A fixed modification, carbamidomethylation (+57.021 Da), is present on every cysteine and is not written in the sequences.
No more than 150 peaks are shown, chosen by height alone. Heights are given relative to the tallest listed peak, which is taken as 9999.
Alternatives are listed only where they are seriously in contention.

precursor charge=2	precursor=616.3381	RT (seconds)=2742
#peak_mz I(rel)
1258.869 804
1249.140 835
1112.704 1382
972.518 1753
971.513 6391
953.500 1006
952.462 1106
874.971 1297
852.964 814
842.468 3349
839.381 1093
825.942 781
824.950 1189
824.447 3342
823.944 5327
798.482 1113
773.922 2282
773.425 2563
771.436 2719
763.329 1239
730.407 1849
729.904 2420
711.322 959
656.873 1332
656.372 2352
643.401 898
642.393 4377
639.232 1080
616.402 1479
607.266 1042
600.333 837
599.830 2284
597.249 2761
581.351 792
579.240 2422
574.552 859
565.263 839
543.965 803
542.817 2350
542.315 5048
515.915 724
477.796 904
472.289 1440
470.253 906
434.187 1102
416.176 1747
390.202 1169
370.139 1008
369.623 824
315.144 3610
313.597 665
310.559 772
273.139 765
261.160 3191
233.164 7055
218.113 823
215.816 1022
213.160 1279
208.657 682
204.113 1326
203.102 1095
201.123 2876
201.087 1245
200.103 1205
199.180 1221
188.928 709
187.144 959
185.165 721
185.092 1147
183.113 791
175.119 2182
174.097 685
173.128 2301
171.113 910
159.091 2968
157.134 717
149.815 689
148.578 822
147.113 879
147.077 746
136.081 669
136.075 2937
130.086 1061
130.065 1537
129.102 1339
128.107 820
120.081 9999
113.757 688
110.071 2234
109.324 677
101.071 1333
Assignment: FLEAEGLVTPR, confident
Modifications: none; Calculated monoisotopic mass: 1230.6608 Da; Precursor mass error: +0.7 ppm; Protein: Uncharacterized HTH-type transcriptional regulator Rv1828 (Rv1828, P9WME7); Position in protein: 35-45; Species: Mycobacterium tuberculosis; Neutral mass: 1230.662 Da; Stretches of unproven order: F1-L2, G6-L7, V8-P10
Peaks accounted for:
120.081	immonium F
175.119	y1
233.164	a2
261.160	b2
390.202	b3
472.289	y4
642.393	y6
643.401	y6 iso1
771.436	y7
842.468	y8
953.500	y9-H2O
971.513	y9
972.518	y9 iso1

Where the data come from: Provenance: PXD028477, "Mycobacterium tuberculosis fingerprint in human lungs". The study covers Homo sapiens and Mycobacterium tuberculosis H37Rv. The sample: material: exhaled breath condensate; extract: total protein, trypsin digest. The proteins had been digested by trypsin. Instrument | Q Exactive HF-X.